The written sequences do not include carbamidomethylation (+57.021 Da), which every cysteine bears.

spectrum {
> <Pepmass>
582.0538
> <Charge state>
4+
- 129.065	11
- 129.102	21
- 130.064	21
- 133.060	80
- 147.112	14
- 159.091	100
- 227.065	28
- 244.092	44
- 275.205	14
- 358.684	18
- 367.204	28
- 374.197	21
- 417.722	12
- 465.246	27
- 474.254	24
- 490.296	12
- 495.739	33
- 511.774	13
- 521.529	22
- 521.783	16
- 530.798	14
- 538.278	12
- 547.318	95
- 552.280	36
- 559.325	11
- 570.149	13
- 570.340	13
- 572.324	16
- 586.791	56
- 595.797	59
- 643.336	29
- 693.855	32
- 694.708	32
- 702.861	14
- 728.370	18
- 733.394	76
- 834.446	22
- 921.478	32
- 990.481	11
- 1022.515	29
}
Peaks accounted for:
ion	m/z
y1-H2O	129.10
y1	147.11
imm. W	159.09
b2-NH3	227.07
b2	244.09
y2	275.21
y6-NH3^2	358.68
y6^2	367.20
y7^2	417.72
y4	490.30
b8^2	495.74
y9^2	511.77
y5	547.32
b9^2	552.28
b10-H2O^2	586.79
b10^2	595.80
b11-H2O^2	643.34
b12-H2O^2	693.86
y18^3	694.71
b12^2	702.86
y6	733.39
y7	834.45
y8	921.48
b8	990.48
y9	1022.52
Top candidate: DQPHREVQLSLTSTWGSQKK
How sure: very high
PTMs: none
Precursor error: -0.5 ppm
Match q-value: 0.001
Residues the ladder does not order: D1-Q2, P3-Q8, S17-Q18

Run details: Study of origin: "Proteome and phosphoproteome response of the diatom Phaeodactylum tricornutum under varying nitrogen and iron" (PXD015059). The sample: organism: Phaeodactylum tricornutum; material: cells. Digestion of the proteins employed trypsin. MS used: LTQ Orbitrap Velos.